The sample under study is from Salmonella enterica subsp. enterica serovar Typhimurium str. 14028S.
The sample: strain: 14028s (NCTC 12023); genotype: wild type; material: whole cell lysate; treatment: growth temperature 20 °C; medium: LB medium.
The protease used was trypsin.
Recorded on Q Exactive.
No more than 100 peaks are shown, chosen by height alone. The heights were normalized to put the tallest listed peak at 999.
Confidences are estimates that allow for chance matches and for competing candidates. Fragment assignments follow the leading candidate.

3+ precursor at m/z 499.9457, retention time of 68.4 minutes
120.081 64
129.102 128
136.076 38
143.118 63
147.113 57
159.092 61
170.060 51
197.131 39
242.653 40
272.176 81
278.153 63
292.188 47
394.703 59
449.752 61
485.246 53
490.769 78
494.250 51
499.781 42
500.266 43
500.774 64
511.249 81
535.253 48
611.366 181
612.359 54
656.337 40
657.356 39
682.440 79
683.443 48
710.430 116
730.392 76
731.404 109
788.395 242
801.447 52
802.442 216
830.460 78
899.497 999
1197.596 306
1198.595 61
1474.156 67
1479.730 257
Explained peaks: {"788.395": "y8", "611.366": "b7", "129.102": "y1-18", "710.430": "b8", "682.440": "a8", "278.153": "y2", "394.703": "y8(2+)", "147.113": "y1", "535.253": "y5", "683.443": "a8 M+1"}
Hits:
* AGGRAVVVPGVAADMK (90%)
Modified residues: none
Chemical formula: C64H112N20O19S
Calculated monoisotopic mass: 1496.8133 Da
Mass error: +1.3 ppm
Explained intensity: 24%
Cleavages seen: 5 of 15
Neutral mass: 1496.815 Da
Residues the ladder does not order: A1-V7, P9-V11, A12-D14